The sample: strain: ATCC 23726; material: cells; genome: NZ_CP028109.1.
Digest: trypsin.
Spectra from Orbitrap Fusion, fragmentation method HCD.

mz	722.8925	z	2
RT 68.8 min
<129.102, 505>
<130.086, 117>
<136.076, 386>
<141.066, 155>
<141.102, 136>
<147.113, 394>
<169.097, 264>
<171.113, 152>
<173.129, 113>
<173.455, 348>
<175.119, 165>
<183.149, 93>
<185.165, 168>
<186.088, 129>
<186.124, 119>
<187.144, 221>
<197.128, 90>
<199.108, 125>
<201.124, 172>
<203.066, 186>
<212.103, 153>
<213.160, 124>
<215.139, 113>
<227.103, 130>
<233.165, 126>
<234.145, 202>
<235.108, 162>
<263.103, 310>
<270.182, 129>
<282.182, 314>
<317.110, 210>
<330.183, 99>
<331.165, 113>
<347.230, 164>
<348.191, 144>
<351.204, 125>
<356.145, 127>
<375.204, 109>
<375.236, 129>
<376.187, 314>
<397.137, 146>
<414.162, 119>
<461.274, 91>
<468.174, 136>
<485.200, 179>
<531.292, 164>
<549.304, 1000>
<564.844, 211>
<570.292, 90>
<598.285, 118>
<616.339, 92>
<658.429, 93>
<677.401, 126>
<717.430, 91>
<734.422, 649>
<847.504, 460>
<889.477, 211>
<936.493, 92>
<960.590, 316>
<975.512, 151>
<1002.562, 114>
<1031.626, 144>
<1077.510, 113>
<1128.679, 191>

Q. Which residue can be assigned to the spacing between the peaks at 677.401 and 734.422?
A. It works out to 57.021, which fits glycine (G) (residue mass 57.021).

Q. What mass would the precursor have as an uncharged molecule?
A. Neutral mass: 1443.770 Da; formula: (m/z − 1.00728) × 2.

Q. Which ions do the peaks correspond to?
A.
147.113: y1 +K
351.204: y3 +GF
549.304: y5 +PT
677.401: y6 +K
734.422: y7 +G
847.504: y8 +L
960.590: y9 +L
1031.626: y10 +A
1128.679: y11 +P
564.844: y11 2+
203.066: b2 +SD
317.110: b3 +N
414.162: b4 +P
485.200: b5 +A
598.285: b6 +L
129.102: y1-H2O
130.086: y1-NH3
531.292: y5-H2O
397.137: b4-NH3
468.174: b5-NH3
570.292: a6
141.102: int(PA-CO)
169.097: int(PA)
171.113: int(LG)
186.124: int(GK)
199.108: int(PT)
212.103: int(NP)
282.182: int(PAL)

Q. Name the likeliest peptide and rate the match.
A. SDNPALLGKPTGFK
Probability correct: 99%

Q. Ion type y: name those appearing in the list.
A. y1, y3, y5, y6, y7, y8, y9, y10 and y11.

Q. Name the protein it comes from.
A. Formate--tetrahydrofolate ligase (fhs, Q8RHF4), residues 482 to 495.

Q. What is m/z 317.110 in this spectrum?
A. m/z: 317.110 | Ion: b3 | Description: the first 3 residues (SDN), charge 1+